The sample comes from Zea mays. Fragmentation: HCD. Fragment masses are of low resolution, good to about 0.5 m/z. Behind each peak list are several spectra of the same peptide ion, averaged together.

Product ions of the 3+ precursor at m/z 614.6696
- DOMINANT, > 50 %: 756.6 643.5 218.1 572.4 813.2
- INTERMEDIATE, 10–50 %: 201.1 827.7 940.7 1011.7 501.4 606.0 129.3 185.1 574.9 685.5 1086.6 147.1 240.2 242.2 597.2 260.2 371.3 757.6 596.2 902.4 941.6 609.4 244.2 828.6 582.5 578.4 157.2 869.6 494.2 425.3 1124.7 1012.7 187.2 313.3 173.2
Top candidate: GC[+57.0215]LFSEHALALAALQLK - 0.99
Calculated monoisotopic mass: 1840.9869 Da; Bonds covered: 11 of 16; Order not fixed by the main ion series: G1-C2, L3-E6, L14-Q15
Fragment matches:
| m/z | ion |
|---|---|
| 147.1 | y1 |
| 260.2 | y2 |
| 501.4 | y4 |
| 572.4 | y5 |
| 643.5 | y6 |
| 756.6 | y7 |
| 827.7 | y8 |
| 940.7 | y9 |
| 1011.7 | y10 |
| 574.9 | y11++ |
| 813.2 | y15++ |
| 218.1 | b2 |
| 902.4 | b8 |
| 1086.6 | b10 |
| 242.2 | y2-H2O |
| 371.3 | y3-NH3 |
| 757.6 | y7 13C |
| 828.6 | y8 13C |
| 941.6 | y9 13C |
| 1012.7 | y10 13C |